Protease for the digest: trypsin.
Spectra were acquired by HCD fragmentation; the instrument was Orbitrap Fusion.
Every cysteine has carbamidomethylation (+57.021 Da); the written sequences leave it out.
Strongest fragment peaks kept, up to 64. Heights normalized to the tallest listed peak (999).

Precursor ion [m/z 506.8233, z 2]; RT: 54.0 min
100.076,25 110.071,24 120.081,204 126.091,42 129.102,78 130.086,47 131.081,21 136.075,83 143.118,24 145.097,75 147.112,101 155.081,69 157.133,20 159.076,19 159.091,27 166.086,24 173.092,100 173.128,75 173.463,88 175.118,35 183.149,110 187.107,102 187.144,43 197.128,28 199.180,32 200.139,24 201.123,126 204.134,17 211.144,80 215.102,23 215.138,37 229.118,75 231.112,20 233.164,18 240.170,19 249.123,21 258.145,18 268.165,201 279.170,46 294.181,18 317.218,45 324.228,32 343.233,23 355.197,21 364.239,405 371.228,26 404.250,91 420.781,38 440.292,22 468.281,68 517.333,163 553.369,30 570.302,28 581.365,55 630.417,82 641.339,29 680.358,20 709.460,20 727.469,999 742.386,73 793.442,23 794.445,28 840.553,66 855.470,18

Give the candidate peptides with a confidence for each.
#1 ATIPILSGIK (99%)

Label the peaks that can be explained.
129.102 (y1-18), 130.086 (y1-17), 145.097 (a2), 147.112 (y1), 155.081 (b2-18), 173.092 (b2), 173.128 (internal LS-28), 183.149 (internal IP-28), 187.144 (internal TI-28), 197.128 (internal TI-18), 201.123 (internal LS), 211.144 (internal IP), 215.138 (internal TI), 258.145 (internal LSG), 268.165 (b3-18), 317.218 (y3), 324.228 (internal IPI), 364.239 (y7(2+)), 371.228 (internal ILSG), 404.250 (y4), 420.781 (y8(2+)), 468.281 (internal PILSG), 517.333 (y5), 581.365 (internal PILSGI), 630.417 (y6), 709.460 (y7-18), 727.469 (y7), 840.553 (y8)

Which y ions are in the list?
y1, y3, y4, y5, y6, y7 and y8.

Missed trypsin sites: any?
None present.